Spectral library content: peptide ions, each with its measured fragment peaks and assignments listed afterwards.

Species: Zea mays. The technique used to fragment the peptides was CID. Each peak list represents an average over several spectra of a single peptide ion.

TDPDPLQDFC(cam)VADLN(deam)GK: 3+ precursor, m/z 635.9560
244.089	113	internal-QD
297.189	112	?
319.156	152	y3
359.188	144	y7²⁺
414.230	111	y4-H2O
432.236	399	y4
435.254	135	?
442.193	130	?
473.179	121	?
496.231	113	?
512.736	118	y9²⁺
521.158	129	?
524.723	123	?
526.202	120	b5
531.262	118	?
547.268	218	y5
551.274	150	internal-PDPLQ
618.299	999	y6
667.295	134	?
717.367	803	y7
717.477	180	?
721.021	133	?
724.342	145	?
728.384	130	?
730.838	123	y13-NH3²⁺
739.344	114	y13²⁺
740.336	116	?
759.350	171	?
768.346	114	?
791.052	140	?
797.318	113	?
799.911	127	?
845.880	179	?
847.825	122	?
877.399	680	y8
882.373	153	b8
1024.468	119	y9
1029.449	133	b9
1139.476	145	y10
1140.513	141	?
Conf.: near certain

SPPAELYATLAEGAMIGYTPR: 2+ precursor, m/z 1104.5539
272.170	89	y2
373.213	129	y3
395.188	94	internal-PPAE
415.231	104	?
433.236	90	?
448.213	999	?
482.221	112	b5
505.314	72	?
532.304	355	?
593.297	359	y5
595.301	286	b6
695.380	143	?
706.387	90	y6
742.366	116	?
758.363	179	b7
770.321	79	?
787.405	119	?
829.402	310	b8
837.424	106	y7
840.412	164	?
893.408	256	?
917.460	84	?
930.446	264	b9
934.457	146	?
965.482	190	y9
1013.002	96	?
1014.400	158	?
1025.513	124	b10-H2O
1043.521	151	b10
1050.548	114	?
1094.530	208	y10
1095.517	356	?
1096.553	99	b11-H2O
1106.728	102	?
1107.584	195	?
1160.467	127	?
1160.570	69	?
1165.556	230	y11
1274.542	235	?
1379.690	98	y13
Conf.: near certain